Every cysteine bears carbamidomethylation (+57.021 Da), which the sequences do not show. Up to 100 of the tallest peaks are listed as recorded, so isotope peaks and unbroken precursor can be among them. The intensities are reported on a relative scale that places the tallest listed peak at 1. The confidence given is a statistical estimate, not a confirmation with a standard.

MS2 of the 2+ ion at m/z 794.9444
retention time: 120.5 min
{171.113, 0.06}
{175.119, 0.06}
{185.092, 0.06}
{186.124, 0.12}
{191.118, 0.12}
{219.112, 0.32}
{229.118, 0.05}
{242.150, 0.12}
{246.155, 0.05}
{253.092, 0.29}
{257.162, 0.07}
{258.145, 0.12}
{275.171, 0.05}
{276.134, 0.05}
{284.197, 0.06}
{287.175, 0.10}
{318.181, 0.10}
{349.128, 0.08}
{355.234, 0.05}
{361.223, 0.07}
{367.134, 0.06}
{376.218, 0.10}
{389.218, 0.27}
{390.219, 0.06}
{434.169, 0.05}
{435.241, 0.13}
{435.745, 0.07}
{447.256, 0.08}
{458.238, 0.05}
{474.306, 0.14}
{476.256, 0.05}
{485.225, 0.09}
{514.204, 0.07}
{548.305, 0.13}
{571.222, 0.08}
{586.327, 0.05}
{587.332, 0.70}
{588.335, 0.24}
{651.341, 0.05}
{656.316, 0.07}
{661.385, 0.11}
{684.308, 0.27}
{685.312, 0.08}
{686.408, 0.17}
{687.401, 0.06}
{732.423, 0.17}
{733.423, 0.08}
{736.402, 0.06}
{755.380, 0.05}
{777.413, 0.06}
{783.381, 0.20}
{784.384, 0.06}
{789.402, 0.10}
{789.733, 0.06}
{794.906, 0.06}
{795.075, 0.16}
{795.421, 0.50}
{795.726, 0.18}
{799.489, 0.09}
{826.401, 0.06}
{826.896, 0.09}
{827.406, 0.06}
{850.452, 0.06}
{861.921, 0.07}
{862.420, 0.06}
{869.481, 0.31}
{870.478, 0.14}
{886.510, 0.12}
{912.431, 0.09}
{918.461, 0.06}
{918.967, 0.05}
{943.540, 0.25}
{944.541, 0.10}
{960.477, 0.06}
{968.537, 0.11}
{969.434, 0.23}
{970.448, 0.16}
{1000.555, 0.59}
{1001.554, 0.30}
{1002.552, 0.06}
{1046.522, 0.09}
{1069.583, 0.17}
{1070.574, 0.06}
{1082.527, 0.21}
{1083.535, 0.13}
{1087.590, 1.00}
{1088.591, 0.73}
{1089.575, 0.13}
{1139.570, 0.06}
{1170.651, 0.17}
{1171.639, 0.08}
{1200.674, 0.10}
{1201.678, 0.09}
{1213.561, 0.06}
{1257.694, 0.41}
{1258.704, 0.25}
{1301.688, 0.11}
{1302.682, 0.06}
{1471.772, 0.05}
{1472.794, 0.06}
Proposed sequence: FALGLSGGSLVPMLAR (secure)
Modifications: none
Chemical formula: C72H121N19O19S
Theoretical neutral mass: 1587.8807 Da
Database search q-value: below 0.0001
Taxon: Cricetulus griseus
Stretches of unproven order: F1-A2, P12-L14
Ions assigned: 1087.590 (y(11)) | 1088.591 (y(11) isotope) | 587.332 (y(5)) | 1000.555 (y(10)) | 1257.694 (y(13)) | 219.112 (b(2)) | 869.481 (y(8)-NH3) | 1001.554 (y(10) isotope) | 389.218 (b(4)) | 1258.704 (y(13) isotope) | 943.540 (y(9)) | 588.335 (y(5) isotope) | 686.408 (y(6)) | 1069.583 (y(11)-H2O) | 870.478 (y(8)-NH3 isotope) | 435.241 (y(8)-NH3²⁺) | 191.118 (a(2)) | 886.510 (y(8)) | 258.145 (int(GLS)) | 242.150 (int(ALG)) | 944.541 (y(9) isotope) | 1200.674 (y(12)) | 799.489 (y(7)) | 1201.678 (y(12) isotope) | 361.223 (a(4)) | 435.745 (y(8)-NH3²⁺ isotope) | 175.119 (y(1)) | 390.219 (b(4) isotope) | 171.113 (int(LG)) | 284.197 (int(LGL)) | 1002.552 (y(10) 2nd isotope) | 355.234 (int(ALGL)) | 246.155 (y(2))

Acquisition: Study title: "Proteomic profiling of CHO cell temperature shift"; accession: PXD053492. Organism of origin: Cricetulus griseus. Sample conditions: strain: CHO-K1 (monoclonal antibody producing); material: cells; medium: SFM-II; treatment: 37 °C (no shift). Digest: trypsin. The instrument was Orbitrap Eclipse, and the fragmentation method was HCD.